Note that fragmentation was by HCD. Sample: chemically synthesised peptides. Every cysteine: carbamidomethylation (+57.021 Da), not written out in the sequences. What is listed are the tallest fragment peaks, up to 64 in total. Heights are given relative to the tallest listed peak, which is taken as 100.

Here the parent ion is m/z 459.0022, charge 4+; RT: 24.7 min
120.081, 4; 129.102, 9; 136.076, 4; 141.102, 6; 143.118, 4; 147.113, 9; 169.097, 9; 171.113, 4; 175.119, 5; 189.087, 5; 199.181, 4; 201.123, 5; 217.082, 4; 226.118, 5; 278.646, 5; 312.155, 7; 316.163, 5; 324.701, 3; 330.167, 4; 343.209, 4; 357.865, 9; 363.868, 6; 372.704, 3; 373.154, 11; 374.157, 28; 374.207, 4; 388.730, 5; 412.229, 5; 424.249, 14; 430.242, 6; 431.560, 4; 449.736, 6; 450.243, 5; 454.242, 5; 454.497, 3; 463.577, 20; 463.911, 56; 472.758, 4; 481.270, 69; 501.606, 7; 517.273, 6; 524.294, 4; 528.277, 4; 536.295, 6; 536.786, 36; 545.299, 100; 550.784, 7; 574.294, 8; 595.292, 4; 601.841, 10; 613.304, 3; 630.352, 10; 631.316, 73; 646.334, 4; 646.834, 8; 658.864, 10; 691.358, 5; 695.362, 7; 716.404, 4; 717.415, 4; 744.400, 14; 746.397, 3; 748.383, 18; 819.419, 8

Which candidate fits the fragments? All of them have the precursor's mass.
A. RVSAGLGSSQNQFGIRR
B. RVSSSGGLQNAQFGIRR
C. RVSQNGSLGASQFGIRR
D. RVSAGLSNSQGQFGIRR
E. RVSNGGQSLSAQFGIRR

B - RVSSSGGLQNAQFGIRR. Matching b and y ions: 4 for A, 18 for B, 5 for C, 5 for D and 6 for E.

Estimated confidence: 99%
Fragment annotation:
y1	175.119
y5++	324.701
y6++	388.730
y7++	424.249
y8++	481.270
y9++	545.299
y9+++	363.868
y10++	601.841
y11++	630.352
y12++	658.864
b3	343.209
b4	430.242
b5	517.273
b6	574.294
b7	631.316
b7++	316.163
b8	744.400
b8++	372.704
y8-NH3++	472.758
y9-NH3++	536.786
b2-NH3++	120.081
b4-H2O	412.229
b6-H2O++	278.646
b7-H2O	613.304
a8	716.404
p-H2O++++	454.497
GL-CO internal	143.118
GL internal	171.113